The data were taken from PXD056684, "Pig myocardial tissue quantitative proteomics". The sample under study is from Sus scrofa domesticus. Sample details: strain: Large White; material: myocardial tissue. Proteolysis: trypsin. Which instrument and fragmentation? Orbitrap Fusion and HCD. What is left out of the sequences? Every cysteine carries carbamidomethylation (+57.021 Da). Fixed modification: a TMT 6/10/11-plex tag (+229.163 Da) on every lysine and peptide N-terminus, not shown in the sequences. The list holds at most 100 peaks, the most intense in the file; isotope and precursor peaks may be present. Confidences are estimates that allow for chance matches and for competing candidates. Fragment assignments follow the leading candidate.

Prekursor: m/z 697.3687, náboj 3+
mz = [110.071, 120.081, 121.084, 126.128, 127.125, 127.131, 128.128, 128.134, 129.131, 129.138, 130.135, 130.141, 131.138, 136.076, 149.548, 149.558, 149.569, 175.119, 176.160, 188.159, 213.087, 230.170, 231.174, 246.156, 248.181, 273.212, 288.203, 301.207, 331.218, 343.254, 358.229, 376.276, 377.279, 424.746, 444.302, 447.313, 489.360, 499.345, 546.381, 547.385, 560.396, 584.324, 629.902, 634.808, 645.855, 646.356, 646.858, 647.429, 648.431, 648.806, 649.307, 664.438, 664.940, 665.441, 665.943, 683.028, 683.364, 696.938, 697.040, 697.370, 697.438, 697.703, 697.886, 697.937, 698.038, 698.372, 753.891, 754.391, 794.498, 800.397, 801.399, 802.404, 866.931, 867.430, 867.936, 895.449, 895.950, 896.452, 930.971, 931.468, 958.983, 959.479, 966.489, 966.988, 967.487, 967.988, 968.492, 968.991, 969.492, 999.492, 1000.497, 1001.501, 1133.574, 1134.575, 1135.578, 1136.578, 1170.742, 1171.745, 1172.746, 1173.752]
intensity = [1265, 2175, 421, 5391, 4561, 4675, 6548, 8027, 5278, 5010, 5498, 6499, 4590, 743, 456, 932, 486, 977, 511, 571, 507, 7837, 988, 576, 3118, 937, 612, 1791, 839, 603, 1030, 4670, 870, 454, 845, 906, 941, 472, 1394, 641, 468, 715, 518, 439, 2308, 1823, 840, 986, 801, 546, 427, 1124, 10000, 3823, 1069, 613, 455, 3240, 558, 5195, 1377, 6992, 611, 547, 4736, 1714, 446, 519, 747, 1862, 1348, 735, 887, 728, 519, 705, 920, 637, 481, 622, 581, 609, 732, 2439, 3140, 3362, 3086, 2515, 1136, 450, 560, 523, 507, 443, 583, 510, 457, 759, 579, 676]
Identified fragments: none
Best match: none found
Precursor neutral mass: 2089.084 Da